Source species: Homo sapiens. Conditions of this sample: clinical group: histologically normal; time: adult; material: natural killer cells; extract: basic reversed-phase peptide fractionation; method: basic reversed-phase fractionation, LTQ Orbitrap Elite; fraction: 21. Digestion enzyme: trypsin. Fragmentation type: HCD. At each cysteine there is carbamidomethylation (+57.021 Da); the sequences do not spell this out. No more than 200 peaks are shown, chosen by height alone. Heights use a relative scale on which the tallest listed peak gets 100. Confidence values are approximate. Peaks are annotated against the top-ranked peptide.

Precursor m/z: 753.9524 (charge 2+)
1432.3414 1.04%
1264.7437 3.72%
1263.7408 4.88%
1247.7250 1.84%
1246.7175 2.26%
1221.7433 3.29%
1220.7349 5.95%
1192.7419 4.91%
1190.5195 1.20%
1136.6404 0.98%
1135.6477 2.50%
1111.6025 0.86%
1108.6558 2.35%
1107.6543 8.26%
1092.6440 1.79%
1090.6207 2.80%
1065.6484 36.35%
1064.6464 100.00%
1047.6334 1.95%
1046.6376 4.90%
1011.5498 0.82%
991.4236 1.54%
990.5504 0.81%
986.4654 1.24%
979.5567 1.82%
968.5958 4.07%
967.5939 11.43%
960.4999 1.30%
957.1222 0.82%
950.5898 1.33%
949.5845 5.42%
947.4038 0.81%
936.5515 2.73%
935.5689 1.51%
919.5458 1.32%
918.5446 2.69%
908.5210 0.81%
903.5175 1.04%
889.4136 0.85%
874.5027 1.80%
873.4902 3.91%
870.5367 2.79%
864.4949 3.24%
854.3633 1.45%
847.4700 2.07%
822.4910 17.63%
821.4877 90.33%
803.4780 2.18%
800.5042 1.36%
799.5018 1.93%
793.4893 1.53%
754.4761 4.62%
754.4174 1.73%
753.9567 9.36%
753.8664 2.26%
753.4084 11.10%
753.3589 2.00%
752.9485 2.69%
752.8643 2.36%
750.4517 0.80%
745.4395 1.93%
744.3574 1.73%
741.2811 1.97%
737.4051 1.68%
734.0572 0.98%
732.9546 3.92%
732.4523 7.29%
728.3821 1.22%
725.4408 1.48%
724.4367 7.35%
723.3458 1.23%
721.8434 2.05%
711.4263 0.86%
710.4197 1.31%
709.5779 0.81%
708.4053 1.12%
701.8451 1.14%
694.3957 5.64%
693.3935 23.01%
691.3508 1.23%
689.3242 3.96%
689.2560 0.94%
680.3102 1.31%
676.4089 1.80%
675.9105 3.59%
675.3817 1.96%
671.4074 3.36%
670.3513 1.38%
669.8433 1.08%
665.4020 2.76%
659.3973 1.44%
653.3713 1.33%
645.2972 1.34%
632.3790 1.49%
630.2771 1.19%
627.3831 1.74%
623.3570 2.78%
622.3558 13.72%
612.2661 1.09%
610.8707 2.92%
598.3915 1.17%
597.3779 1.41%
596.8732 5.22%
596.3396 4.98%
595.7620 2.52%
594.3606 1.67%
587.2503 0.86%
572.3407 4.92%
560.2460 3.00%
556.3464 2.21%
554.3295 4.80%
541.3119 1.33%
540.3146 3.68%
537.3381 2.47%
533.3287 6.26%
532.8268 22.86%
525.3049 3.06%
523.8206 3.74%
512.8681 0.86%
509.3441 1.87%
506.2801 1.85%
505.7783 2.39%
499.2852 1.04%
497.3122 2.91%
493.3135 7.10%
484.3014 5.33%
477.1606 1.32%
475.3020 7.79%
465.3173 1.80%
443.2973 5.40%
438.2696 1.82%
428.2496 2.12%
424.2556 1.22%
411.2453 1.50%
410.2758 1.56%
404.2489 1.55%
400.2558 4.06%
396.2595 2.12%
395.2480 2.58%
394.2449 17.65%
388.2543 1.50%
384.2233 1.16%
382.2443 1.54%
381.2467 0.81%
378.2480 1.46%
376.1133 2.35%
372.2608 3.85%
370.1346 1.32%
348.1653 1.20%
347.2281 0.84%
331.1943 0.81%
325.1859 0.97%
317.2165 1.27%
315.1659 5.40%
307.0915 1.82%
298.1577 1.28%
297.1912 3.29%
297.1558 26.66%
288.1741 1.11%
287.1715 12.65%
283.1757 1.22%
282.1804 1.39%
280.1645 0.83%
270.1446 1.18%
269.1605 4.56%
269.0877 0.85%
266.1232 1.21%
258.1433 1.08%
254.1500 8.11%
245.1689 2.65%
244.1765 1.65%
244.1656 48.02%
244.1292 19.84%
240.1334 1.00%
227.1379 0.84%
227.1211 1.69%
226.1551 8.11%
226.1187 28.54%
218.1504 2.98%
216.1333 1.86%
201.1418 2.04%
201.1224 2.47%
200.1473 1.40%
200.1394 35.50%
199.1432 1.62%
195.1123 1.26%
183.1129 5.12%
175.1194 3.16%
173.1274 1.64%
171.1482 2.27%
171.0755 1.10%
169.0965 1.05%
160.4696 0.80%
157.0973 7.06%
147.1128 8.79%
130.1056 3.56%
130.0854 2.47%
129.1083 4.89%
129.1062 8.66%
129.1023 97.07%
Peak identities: a1 (129.1023); y1-NH3 (130.0854); y1 (147.1128); b1 (157.0973); int. PA (169.0965); int. PP (195.1123); int. AK (200.1394); int. AK isotope (201.1418); a2 (216.1333); b2-H2O (226.1187); y2-H2O (226.1551); b2-H2O isotope (227.1211); y2-NH3 (227.1379); b2 (244.1292); y2 (244.1656); y2 isotope (245.1689); a3 (287.1715); a3 isotope (288.1741); b3-H2O (297.1558); int. AKP (297.1912); b3-H2O isotope (298.1577); b3 (315.1659); y3 (372.2608); int. SAKP (384.2233); int. AKPP (394.2449); int. AKPP isotope (395.2480); int. PAKV (396.2595); y7 2+ (400.2558); int. AKVE (428.2496); y4 (443.2973); y9 2+ (484.3014); int. PPAKV (493.3135); y10-H2O 2+ (523.8206); int. PAKVE (525.3049); y10 2+ (532.8268); y10 2+ isotope (533.3287); b5 (540.3146); y5-H2O (554.3295); y5 (572.3407); int. PAKVEA (596.3396); y11 2+ (596.8732); y11 2+ isotope (597.3779); int. PPAKVE (622.3558); int. PPAKVE isotope (623.3570); b12 2+ (632.3790); y6 (671.4074); y13 2+ (675.9105); y13 2+ isotope (676.4089); b7 (708.4053); precursor-NH3 2+ (745.4395); precursor 2+ (753.9567); y7 (799.5018); y7 isotope (800.5042); y8 (870.5367); b9-NH3 (918.5446); b9-NH3 isotope (919.5458); b9 (935.5689); y9-H2O (949.5845); y9-H2O isotope (950.5898); y9 (967.5939); y9 isotope (968.5958); y10-H2O (1046.6376); y10-H2O isotope (1047.6334); y10 (1064.6464); y10 isotope (1065.6484); a11 (1107.6543); a11 isotope (1108.6558); b11 (1135.6477); y11 (1192.7419); b12-NH3 (1246.7175); b12-NH3 isotope (1247.7250); b12 (1263.7408); b12 isotope (1264.7437)
Best candidate: (+43.01)-LSAKPPAKVEAKPK
Confidence: 99%
Lower-ranked matches: n/a
Modified residues: carbamylation on the N-terminus; Chemical formula: C68H119N19O19; Calculated mass: 1505.8930 Da; Precursor mass error: -1.8 ppm; Protein: Non-histone chromosomal protein HMG-14 (HMGN1, P05114); Measured neutral mass: 1505.890 Da